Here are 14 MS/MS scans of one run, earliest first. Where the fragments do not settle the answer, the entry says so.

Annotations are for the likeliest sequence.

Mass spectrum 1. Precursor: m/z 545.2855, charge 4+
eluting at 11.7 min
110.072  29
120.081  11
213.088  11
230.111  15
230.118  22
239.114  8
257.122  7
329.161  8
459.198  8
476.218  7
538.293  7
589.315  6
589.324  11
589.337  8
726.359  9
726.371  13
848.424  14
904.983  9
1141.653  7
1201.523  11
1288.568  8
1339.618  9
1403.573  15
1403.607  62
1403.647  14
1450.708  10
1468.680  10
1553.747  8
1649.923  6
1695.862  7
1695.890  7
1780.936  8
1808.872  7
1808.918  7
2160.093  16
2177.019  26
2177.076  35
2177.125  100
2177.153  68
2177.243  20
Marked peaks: y_2 +HT 257.122 | b_4 538.293 | b_13 1468.680 | b_15 +IN 1695.862 | b_15++ 848.424 | b_16 +L 1808.918 | b_16++ 904.983 | y_2-H2O 239.114 | b_13-H2O 1450.708 | b_13-NH3++ 726.359 | a_16 1780.936 | imm H 110.072 | imm F 120.081
Putative peptide: FPRHTNASARDNTINLIHT
Estimated probability: 90%
Explained intensity: 21%
Source protein: Actin-related protein 2/3 complex subunit 2 (ARPC2, O15144)
Residues the ladder does not order: F1-H4, T5-T13, I14-N15, H18-T19

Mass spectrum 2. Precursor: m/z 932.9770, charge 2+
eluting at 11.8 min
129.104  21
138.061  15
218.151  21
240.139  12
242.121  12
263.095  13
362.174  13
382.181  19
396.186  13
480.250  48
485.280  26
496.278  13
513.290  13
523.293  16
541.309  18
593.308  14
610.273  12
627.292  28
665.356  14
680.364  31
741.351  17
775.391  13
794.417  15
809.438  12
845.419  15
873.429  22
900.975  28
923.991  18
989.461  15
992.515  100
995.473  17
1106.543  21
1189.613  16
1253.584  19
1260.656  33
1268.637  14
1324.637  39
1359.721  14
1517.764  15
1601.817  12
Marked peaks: y_2 +AK 218.151 | y_4 +FD 480.250 | y_6 +TV 680.364 | y_7 +N 794.417 | y_9 +PT 992.515 | y_10 +N 1106.543 | y_11 +M(ox) 1253.584 | y_11++ 627.292 | y_12 +A 1324.637 | b_5 541.309 | b_8 +AM(ox)N 873.429 | b_11++ +PTN 593.308 | y_1-H2O 129.104 | y_15-CH4SO 1601.817 | b_5-H2O 523.293 | b_7-H2O 741.351 | b_8-CH4SO 809.438 | b_12-H2O 1268.637 | prec-CH4SO++ 900.975 | prec-H2O++ 923.991 | internal-VFD 362.174
Putative peptide: AKNQVAM(ox)NPTNTVFDAK
Estimated probability: 99%
Explained intensity: 63%
Source protein: Heat shock cognate 71 kDa protein (HSPA8, P11142)
Residues the ladder does not order: A1-V5, P9-T10, T12-V13, F14-D15, A16-K17

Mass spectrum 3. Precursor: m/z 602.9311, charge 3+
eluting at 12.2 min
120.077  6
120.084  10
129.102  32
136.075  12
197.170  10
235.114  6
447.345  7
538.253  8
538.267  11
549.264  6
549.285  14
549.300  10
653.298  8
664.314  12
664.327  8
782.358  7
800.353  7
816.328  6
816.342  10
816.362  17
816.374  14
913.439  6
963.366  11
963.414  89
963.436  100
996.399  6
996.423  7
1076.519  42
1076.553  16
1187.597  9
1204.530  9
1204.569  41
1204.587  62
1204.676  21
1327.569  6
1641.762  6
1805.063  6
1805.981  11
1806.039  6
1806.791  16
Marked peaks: y_4 549.285 | y_5 +D 664.314 | b_10 996.399 | b_15 1641.762 | prec 1806.791
Putative peptide: NGDTHLGGEDFDQRVM(ox)
Estimated probability: 90%
Explained intensity: 8%
Source protein: Endoplasmic reticulum chaperone BiP (HSPA5, P11021)
Residues the ladder does not order: N1-D10, Q13-V15

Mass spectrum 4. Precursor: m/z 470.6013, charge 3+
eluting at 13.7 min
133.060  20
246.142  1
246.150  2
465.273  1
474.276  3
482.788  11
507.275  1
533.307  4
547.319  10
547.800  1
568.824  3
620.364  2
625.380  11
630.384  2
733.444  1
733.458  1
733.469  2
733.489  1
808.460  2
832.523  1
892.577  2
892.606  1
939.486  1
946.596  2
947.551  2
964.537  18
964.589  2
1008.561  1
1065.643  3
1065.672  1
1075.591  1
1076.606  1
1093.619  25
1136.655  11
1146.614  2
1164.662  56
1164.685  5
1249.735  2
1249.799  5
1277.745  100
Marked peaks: y_1 +N 133.060 | y_2 +I 246.142 | b_8 964.589 | b_8++ 482.788 | b_9 +E 1093.619 | b_9++ 547.319 | b_10 +A 1164.662 | b_11 +I 1277.745 | b_4-NH3 507.275 | b_5-NH3 620.364 | b_6-NH3 733.444 | b_7-NH3 832.523 | b_8-H2O 946.596 | b_8-NH3 947.551 | b_8-NH3++ 474.276 | b_9-H2O 1075.591 | b_9-NH3 1076.606 | b_10-H2O 1146.614 | b_11-H2O++ 630.384 | a_10 1136.655 | a_11 1249.735
Putative peptide: RPNRLIVDEAIN
Estimated probability: 90%
Explained intensity: 79%
Source protein: Transitional endoplasmic reticulum ATPase (VCP, P55072)
Residues the ladder does not order: R1-D8

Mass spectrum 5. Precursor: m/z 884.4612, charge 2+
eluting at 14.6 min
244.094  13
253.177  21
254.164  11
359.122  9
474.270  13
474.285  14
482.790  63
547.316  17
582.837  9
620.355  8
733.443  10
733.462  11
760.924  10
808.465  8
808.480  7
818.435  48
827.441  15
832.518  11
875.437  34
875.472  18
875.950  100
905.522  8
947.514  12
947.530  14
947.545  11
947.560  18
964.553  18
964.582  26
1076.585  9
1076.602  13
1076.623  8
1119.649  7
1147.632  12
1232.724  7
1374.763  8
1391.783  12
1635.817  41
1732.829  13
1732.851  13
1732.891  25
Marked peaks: b_2 +RP 254.164 | b_8 964.582 | b_8++ 482.790 | b_9++ +E 547.316 | b_10++ +A 582.837 | b_12 +IN 1391.783 | b_13++ +E 760.924 | b_14++ +D 818.435 | y_3-H2O 359.122 | b_5-NH3 620.355 | b_6-NH3 733.443 | b_7-NH3 832.518 | b_8-NH3 947.545 | b_8-NH3++ 474.270 | b_9-NH3 1076.585 | b_10-NH3 1147.632 | b_12-NH3 1374.763 | prec-H2O++ 875.437 | prec-NH3++ 875.950 | internal-NE 244.094
Putative peptide: RPNRLIVDEAINEDN
Estimated probability: 99%
Explained intensity: 60%
Source protein: Transitional endoplasmic reticulum ATPase (VCP, P55072)
Residues the ladder does not order: R1-P2, N3-D8, I11-N12

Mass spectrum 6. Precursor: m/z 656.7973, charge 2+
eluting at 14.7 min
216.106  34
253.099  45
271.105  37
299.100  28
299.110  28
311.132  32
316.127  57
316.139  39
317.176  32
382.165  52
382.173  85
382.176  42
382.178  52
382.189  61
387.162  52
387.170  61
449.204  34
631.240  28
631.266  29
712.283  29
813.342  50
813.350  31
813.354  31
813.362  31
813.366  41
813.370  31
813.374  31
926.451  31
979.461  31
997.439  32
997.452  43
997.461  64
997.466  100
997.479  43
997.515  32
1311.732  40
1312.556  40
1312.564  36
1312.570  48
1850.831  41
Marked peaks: y_3 +PEH 382.173 | y_7 712.283 | y_8 +T 813.342 | y_9 +I 926.451 | y_10 +A 997.461 | b_2 +WE 316.127 | b_3 +A 387.170 | y_10-H2O 979.461 | prec 1312.570
Putative peptide: WEAITGTGDPEH
Estimated probability: 90%
Explained intensity: 27%
Source protein: Cation-independent mannose-6-phosphate receptor (IGF2R, P11717)
Residues the ladder does not order: W1-E2, G6-D9, P10-H12

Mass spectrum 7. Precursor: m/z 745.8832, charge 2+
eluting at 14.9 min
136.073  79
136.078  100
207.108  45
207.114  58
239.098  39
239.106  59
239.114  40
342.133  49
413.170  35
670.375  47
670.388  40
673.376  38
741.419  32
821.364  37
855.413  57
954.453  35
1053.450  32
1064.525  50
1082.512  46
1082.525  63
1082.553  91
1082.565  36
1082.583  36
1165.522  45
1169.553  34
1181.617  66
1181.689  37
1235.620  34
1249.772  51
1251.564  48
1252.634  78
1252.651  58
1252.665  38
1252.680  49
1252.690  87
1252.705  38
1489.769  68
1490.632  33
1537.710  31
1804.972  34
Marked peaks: y_2 +YG 239.106 | y_8 821.364 | b_6 670.388 | b_10 1082.553 | b_11 +V 1181.617 | b_12 +A 1252.651 | b_10-H2O 1064.525 | b_12-NH3 1235.620 | internal-PDE 342.133 | internal-PDEA 413.170 | imm Y 136.078
Putative peptide: LNKSINPDEAVAYG
Estimated probability: 90%
Explained intensity: 31%
Residues the ladder does not order: L1-N6, P7-A10, Y13-G14

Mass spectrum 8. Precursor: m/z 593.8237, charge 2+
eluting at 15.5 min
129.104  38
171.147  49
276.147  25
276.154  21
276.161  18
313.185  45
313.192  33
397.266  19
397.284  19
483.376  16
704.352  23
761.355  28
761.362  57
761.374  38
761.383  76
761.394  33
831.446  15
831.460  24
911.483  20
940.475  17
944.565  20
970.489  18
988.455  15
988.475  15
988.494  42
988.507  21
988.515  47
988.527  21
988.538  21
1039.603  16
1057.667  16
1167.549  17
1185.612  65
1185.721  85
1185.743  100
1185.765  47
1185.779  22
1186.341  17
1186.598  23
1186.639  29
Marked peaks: y_2 +KE 276.154 | y_6 704.352 | y_7 +G 761.362 | y_9 +NI 988.494 | b_3 +VVN 313.185 | b_9 911.483 | b_10 +K 1039.603 | y_9-H2O 970.489 | a_2 171.147 | prec 1186.639
Putative peptide: VVNIGAEDLKE
Estimated probability: 95%
Explained intensity: 25%
Source protein: Plastin-2 (LCP1, P13796)
Residues the ladder does not order: A6-L9

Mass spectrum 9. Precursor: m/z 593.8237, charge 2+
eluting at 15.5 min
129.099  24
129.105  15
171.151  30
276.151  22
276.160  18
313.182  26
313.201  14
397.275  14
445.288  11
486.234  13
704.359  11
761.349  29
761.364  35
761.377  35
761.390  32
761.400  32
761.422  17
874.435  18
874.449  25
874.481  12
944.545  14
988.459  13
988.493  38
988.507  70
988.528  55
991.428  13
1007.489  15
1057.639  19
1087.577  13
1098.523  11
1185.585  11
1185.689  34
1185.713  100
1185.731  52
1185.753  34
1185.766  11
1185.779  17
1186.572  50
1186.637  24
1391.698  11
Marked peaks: y_2 +KE 276.151 | y_6 704.359 | y_7 +G 761.364 | y_8 +I 874.449 | y_9 +N 988.493 | y_10 +V 1087.577 | b_3 +VVN 313.182 | y_9-NH3++ 486.234 | a_2 171.151 | prec 1186.637
Putative peptide: VVNIGAEDLKE
Estimated probability: 98%
Explained intensity: 23%
Source protein: Plastin-2 (LCP1, P13796)
Residues the ladder does not order: A6-L9, K10-E11

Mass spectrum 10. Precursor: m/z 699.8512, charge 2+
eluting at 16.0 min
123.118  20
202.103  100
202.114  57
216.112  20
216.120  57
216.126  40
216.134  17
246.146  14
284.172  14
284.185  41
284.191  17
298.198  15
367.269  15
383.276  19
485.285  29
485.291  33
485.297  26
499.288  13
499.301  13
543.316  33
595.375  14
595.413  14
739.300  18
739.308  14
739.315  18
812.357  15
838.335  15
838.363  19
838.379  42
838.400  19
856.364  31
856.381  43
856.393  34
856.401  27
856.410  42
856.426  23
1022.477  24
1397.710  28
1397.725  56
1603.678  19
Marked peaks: y_2 +LN 246.146 | y_5 +PSI 543.316 | b_9 856.381 | b_8-H2O 739.300 | b_9-H2O 838.363 | b_11-H2O 1022.477
Putative peptide: GTEHSGSTVPSILN
Estimated probability: 60%

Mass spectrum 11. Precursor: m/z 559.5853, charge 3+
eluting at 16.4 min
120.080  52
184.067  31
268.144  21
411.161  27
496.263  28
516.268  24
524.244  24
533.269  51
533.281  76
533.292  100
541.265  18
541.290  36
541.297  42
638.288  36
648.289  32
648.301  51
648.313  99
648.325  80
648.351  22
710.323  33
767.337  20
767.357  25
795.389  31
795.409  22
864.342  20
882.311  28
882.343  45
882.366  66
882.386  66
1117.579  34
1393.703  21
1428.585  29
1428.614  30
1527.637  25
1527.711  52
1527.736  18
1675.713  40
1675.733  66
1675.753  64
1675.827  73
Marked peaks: y_4 533.281 | y_5 +D 648.313 | y_6 +F 795.389 | b_4 411.161 | b_5 +L 524.244 | b_7 +GG 638.288 | b_8 +E 767.337 | b_9 +D 882.366 | b_13 1428.614 | b_14 +V 1527.711 | y_4-NH3 516.268 | b_9-H2O 864.342 | imm F 120.080
Putative peptide: GDTHLGGEDFDQRVM
Estimated probability: 99%
Explained intensity: 34%
Source protein: Endoplasmic reticulum chaperone BiP (HSPA5, P11021)
Residues the ladder does not order: G1-H4, Q12-R13

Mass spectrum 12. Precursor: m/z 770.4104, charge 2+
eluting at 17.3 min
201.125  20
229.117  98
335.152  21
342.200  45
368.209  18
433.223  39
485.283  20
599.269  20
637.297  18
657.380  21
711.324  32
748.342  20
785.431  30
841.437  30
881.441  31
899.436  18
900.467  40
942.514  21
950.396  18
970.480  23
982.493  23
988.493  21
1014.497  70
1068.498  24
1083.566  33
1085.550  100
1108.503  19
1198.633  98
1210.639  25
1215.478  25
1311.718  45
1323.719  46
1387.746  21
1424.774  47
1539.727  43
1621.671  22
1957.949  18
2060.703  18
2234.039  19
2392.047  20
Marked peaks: y_6 657.380 | y_7 +Q 785.431 | y_8 +D 900.467 | y_9 +N 1014.497 | y_10 +A 1085.550 | y_11 +I 1198.633 | y_12 +I 1311.718 | b_2 +VE 229.117 | b_3 +I 342.200 | b_11 1210.639 | b_12 +I 1323.719 | b_13 +T 1424.774 | y_10-NH3 1068.498 | a_2 201.125 | internal-NRIT 485.283
Putative peptide: VEIIANDQGNRITP
Estimated probability: 99%
Explained intensity: 55%
Source protein: Endoplasmic reticulum chaperone BiP (HSPA5, P11021)
Residues the ladder does not order: V1-E2, G9-R11

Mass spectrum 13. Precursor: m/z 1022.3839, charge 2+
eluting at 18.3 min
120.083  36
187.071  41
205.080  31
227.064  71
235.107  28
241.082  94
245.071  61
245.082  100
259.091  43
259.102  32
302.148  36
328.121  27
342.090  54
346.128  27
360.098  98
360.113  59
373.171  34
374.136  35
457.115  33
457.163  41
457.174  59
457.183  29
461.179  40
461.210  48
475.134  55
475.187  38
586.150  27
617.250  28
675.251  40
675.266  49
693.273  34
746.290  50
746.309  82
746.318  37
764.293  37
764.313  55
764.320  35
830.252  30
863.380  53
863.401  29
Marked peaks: y_2 +EG 205.080 | b_6 693.273 | b_7 +A 764.313 | b_8 +V 863.380 | y_2-H2O 187.071 | b_2-H2O 227.064 | b_3-H2O 374.136 | b_4-H2O 475.187 | b_6-H2O 675.266 | b_7-H2O 746.290 | internal-TEAA 373.171 | internal-DEDD 475.134 | imm F 120.083
Putative peptide: EDFTEAAVDEDDEDEEEG
Estimated probability: 90%
Explained intensity: 32%
Source protein: Amyloid beta precursor like protein 2 (APLP2, Q06481)
Residues the ladder does not order: E1-A6, D9-E16, E17-G18

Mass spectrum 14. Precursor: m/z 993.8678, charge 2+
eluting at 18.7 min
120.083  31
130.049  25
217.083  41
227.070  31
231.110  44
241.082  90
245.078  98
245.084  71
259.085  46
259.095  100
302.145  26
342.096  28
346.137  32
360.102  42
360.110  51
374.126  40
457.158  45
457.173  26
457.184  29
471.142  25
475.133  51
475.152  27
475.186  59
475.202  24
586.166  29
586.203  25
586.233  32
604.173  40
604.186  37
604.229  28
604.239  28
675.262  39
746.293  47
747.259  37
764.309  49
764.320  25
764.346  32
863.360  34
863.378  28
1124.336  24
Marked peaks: y_9 1124.336 | b_2 +ED 245.078 | b_7 764.309 | b_8 +V 863.378 | y_1-H2O 130.049 | y_2-H2O 259.095 | y_6-H2O 747.259 | b_2-H2O 227.070 | b_3-H2O 374.126 | b_4-H2O 475.186 | b_5-H2O 604.229 | b_6-H2O 675.262 | b_7-H2O 746.293 | a_2 217.083 | internal-DED-H2O 342.096 | internal-DED 360.102 | internal-DEDD 475.133 | imm F 120.083
Putative peptide: EDFTEAAVDEDDEDEEE
Estimated probability: 60%

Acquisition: Source species: Homo sapiens. HLA-DQ-bound peptides were purified with an HLA-DQ-specific antibody from 16 HLA-homozygous B lymphoblastoid cell lines covering 14 frequent HLA-DQ molecules. The data were used to train and evaluate a peptide presentation predictor and to test whether trans-only HLA-DQ alpha/beta variants contribute to the HLA-DQ immunopeptidome. Each cell line's eluate was fractionated by reversed-phase HPLC, and each fraction was run separately. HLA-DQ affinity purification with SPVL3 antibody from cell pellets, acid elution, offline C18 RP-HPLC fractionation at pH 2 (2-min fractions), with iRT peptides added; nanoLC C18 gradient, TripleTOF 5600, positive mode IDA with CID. Conditions of this sample: run type: fraction series; strain: IHW09063; material: HLA-homozygous B lymphoblastoid cells; medium: RPMI with 15% fetal bovine serum and sodium pyruvate; extract: HLA-DQ-bound peptides (SPVL3 antibody affinity eluate); fraction: RP-HPLC fraction 19. The peptides were measured without protease digestion. The experiment used TripleTOF 5600 as its mass spectrometer.